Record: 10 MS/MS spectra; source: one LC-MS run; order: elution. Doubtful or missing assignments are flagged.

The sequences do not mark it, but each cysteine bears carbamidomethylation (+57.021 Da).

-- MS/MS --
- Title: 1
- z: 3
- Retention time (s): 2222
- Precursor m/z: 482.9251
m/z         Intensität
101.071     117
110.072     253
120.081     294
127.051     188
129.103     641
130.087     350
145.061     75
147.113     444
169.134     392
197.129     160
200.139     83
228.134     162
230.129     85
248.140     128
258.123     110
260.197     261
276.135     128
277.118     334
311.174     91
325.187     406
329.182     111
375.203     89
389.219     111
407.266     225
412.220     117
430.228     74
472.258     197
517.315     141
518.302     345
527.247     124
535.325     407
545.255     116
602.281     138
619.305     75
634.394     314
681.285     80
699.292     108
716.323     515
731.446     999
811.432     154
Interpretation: KAETN[Deamidated]GNPVQFLK
Reliability: 99%
Intensity explained: 85%; Protein: Nucleoside transporter/FeoB GTPase Gate domain-containing protein (TPE_2781, S6A2C5); Measured neutral mass: 1445.753 Da
Fragment annotation: {"731.446": "y6", "129.103": "y1-18", "716.323": "b7", "147.113": "y1", "535.325": "y4", "325.187": "int PVQ", "169.134": "int PV-28", "130.087": "y1-17", "518.302": "y4-17", "634.394": "y5", "120.081": "Imm-F", "260.197": "y2", "407.266": "y3", "472.258": "int PVQF", "228.134": "int VQ", "197.129": "int PV", "517.315": "y4-18", "602.281": "b6", "276.135": "int QF", "248.140": "int QF-28", "527.247": "b5-18", "101.071": "Imm-Q", "412.220": "b4-18", "545.255": "b5", "329.182": "b3", "389.219": "int QFL", "699.292": "b7-17", "311.174": "b3-18", "375.203": "int VQF", "200.139": "b2", "430.228": "b4"}

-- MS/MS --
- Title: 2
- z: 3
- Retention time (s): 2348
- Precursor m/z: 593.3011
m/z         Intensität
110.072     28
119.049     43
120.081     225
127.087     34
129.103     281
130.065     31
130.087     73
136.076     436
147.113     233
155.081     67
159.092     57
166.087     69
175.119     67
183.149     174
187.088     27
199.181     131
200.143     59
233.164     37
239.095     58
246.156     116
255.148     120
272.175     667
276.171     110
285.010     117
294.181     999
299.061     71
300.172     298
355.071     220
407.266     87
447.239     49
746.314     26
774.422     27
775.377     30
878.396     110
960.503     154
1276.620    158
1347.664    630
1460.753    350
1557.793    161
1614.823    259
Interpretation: YGPIAIRD[Methyl]PENYEAR
Reliability: 45%
Other contenders: YGPIAIR[Methyl]DPENYEAR [40%]
The fragments leave the site open.
Protein: Iron-containing alcohol dehydrogenase (TPE_1963, S5ZP92); Measured neutral mass: 1776.881 Da
Fragment annotation (first sequence): {"1347.664": "y11", "136.076": "Imm-Y", "1460.753": "y12", "1614.823": "y14", "1557.793": "y13", "1276.620": "y10", "246.156": "y2", "878.396": "y7", "175.119": "y1"}

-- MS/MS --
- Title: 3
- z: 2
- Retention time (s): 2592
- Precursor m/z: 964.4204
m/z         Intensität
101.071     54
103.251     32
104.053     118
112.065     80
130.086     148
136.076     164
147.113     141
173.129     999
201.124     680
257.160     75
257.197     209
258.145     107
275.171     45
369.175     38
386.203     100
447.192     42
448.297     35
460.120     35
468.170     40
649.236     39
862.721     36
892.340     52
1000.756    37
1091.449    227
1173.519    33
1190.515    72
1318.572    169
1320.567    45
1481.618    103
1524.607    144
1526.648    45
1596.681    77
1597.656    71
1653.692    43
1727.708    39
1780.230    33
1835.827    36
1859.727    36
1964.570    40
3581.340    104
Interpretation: TVMDYGAVAGASYTDEQK with a sodium ion in place of a proton (+21.982 Da); the site is not settled
Reliability: 90%
Protein: Flagellar filament outer layer protein (flaA, S6A3W7); Measured neutral mass: 1926.826 Da
Fragment annotation: {"173.129": "a2", "201.124": "b2", "1091.449": "y10", "1318.572": "y13", "136.076": "Imm-Y", "130.086": "y1-17", "1524.607": "b15", "147.113": "y1", "104.053": "Imm-M", "258.145": "y2-17", "386.203": "y3-18", "1596.681": "y15", "257.160": "y2-18", "1190.515": "y11", "101.071": "Imm-Q", "275.171": "y2", "1653.692": "b16", "447.192": "b4", "1727.708": "y16", "1173.519": "y11-17"}

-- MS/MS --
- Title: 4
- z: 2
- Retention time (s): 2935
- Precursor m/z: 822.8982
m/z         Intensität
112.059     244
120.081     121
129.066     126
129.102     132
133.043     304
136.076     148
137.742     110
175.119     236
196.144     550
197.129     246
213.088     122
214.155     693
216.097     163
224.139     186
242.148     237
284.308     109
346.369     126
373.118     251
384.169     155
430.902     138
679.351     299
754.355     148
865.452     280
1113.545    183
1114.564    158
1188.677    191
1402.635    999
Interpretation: QICETFSVSGAAAFR picked at isotope +1
Reliability: 80%
Measured neutral mass: 1643.782 Da (M+1 peak)
Fragment annotation: {"1402.635": "y13", "214.155": "a2", "133.043": "Imm-C(cam)", "679.351": "y7", "865.452": "y9", "242.148": "b2", "175.119": "y1", "224.139": "b2-18", "216.097": "int SGA", "384.169": "b3-18", "129.066": "int GA", "120.081": "Imm-F"}

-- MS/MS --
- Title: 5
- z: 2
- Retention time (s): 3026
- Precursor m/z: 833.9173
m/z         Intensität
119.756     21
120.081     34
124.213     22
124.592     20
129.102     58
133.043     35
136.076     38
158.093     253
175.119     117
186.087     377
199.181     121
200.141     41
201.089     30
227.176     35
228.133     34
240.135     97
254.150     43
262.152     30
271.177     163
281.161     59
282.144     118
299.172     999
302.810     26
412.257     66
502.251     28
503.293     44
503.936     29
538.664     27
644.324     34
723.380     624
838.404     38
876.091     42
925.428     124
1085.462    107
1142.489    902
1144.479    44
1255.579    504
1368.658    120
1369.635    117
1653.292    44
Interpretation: NALILGCSN[Deamidated]GYGLASR
Reliability: 99%
Intensity explained: 86%; Protein: Trans-2-enoyl-CoA reductase [NADH] (fabV, S5ZPF0); Measured neutral mass: 1665.820 Da
Fragment annotation: {"299.172": "b3", "1142.489": "y11", "723.380": "y7", "1255.579": "y12", "186.087": "b2", "158.093": "a2", "271.177": "a3", "925.428": "y9", "199.181": "int LI-28", "1368.658": "y13", "282.144": "b3-17", "175.119": "y1", "1085.462": "y10", "412.257": "b4", "281.161": "b3-18", "503.293": "y5", "136.076": "Imm-Y", "838.404": "y8", "227.176": "int LI", "133.043": "Imm-C(cam)", "262.152": "y2"}

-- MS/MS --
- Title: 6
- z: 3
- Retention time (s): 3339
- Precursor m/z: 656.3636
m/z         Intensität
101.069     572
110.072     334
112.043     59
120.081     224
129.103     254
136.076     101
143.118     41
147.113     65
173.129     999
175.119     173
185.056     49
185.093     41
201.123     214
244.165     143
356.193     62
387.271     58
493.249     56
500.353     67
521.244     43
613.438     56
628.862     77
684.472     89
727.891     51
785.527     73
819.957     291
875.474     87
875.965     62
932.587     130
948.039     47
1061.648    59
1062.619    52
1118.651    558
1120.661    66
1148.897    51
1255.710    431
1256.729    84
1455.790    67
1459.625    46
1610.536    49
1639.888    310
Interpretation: SLQPSAGAHGEFTALLVIR
Reliability: 99%
Intensity explained: 71%; Protein: Probable glycine dehydrogenase (decarboxylating) subunit 2 (gcvP2, S6A4C1); Measured neutral mass: 1966.069 Da; Peptide ends: one end was not made by the enzyme
Fragment annotation: {"173.129": "a2", "101.069": "Imm-Q", "1118.651": "y10", "1255.710": "y11", "110.072": "Imm-H", "819.957": "y16^2", "120.081": "Imm-F", "201.123": "b2", "175.119": "y1", "932.587": "y8", "684.472": "y6", "875.474": "y17-17^2", "785.527": "y7", "500.353": "y4", "1061.648": "y9", "387.271": "y3", "613.438": "y5", "521.244": "int PSAGAH", "185.093": "int PS"}

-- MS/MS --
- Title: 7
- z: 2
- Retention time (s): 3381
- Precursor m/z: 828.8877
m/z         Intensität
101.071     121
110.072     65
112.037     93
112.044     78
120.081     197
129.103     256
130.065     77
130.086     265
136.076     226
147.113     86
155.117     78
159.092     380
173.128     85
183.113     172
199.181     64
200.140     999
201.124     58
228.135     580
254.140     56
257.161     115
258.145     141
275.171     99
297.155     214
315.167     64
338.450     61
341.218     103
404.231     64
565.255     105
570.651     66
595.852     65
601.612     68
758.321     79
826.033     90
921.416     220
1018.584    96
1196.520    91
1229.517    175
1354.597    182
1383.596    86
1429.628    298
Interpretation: NLSIDQLDSMGWQK, carrying a sodium ion in place of a proton (+21.982 Da) at an undetermined site
Reliability: 90%
Protein: Oligopeptide ABC transporter substrate-bindingprotein (TPE_2092, S6A4N0); Measured neutral mass: 1655.761 Da
Fragment annotation: {"200.140": "a2", "228.135": "b2", "159.092": "Imm-W", "1429.628": "y12", "130.086": "y1-17", "129.103": "y1-18", "921.416": "b8", "297.155": "b3-18", "1229.517": "y10", "183.113": "int LS-18", "258.145": "y2-17", "101.071": "Imm-Q", "257.161": "y2-18", "565.255": "b5", "275.171": "y2", "1196.520": "b11", "147.113": "y1", "173.128": "int LS-28", "315.167": "b3", "201.124": "int LS"}

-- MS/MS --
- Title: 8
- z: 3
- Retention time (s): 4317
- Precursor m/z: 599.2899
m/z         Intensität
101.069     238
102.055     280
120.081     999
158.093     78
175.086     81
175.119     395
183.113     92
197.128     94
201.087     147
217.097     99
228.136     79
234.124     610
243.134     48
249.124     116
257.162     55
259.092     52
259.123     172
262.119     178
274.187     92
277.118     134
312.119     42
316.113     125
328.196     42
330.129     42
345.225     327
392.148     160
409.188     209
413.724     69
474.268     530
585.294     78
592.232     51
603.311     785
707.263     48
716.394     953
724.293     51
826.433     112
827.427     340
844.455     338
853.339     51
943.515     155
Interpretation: NFFEN[Deamidated]AEVQLEEAVR
Reliability: 90%
Intensity explained: 89%; Protein: Pyruvate, phosphate dikinase (TPE_0041, S6A7R4); Measured neutral mass: 1794.848 Da
Fragment annotation: {"120.081": "Imm-F", "716.394": "y6", "603.311": "y5", "234.124": "a2", "474.268": "y4", "175.119": "y1", "827.427": "y7-17", "844.455": "y7", "345.225": "y3", "102.055": "Imm-E", "409.188": "b3", "262.119": "b2", "392.148": "int FEN[Deamidated]", "943.515": "y8", "201.087": "int AE", "277.118": "int FE", "316.113": "int EN[Deamidated]A", "249.124": "int FE-28", "274.187": "y2", "228.136": "int VQ", "158.093": "y1-17", "585.294": "y5-18", "413.724": "y7-18^2", "257.162": "y2-17", "259.092": "int EE", "853.339": "b7", "724.293": "b6", "707.263": "b6-17", "243.134": "int LE", "312.119": "int EEA-18", "330.129": "int EEA", "328.196": "y3-17"}

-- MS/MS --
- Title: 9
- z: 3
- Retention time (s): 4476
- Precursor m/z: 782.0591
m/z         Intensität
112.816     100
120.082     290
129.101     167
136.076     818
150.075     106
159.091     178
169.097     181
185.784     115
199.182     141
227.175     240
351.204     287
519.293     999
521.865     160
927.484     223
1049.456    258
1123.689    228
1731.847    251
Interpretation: ILFDMEQDGLLYTEGVPAFGK picked at isotope +1
Reliability: 60%
Measured neutral mass: 2343.155 Da (M+1 peak)
Fragment annotation: {"519.293": "y5", "136.076": "Imm-Y", "120.082": "Imm-F", "351.204": "y3", "1049.456": "b9", "227.175": "b2", "169.097": "int PA", "129.101": "y1-18", "199.182": "a2"}

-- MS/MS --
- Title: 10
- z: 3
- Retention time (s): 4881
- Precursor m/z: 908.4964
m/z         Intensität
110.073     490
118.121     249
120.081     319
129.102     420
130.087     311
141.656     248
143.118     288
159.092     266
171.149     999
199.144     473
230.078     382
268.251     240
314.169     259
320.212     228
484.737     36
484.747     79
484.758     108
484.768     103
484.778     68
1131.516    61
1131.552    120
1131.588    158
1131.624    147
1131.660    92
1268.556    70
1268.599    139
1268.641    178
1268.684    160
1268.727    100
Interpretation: VVDNFESAVGLPLIHIADAIGETITK picked at isotope +1
Reliability: 60%
Measured neutral mass: 2722.467 Da (M+1 peak)
Fragment annotation: {"171.149": "a2", "110.073": "Imm-H", "199.144": "b2", "129.102": "y1-18", "230.078": "int DN", "120.081": "Imm-F", "130.087": "y1-17", "314.169": "b3", "1268.684": "y12", "1131.624": "y11"}

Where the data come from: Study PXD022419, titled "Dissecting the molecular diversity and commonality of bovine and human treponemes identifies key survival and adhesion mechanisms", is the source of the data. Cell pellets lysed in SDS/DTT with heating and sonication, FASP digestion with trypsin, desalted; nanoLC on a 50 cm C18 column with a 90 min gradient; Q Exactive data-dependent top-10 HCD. Recorded for this sample: organism: Treponema pedis; material: cell pellet. The proteins underwent trypsin digestion. Mass spectrometer used: Q Exactive.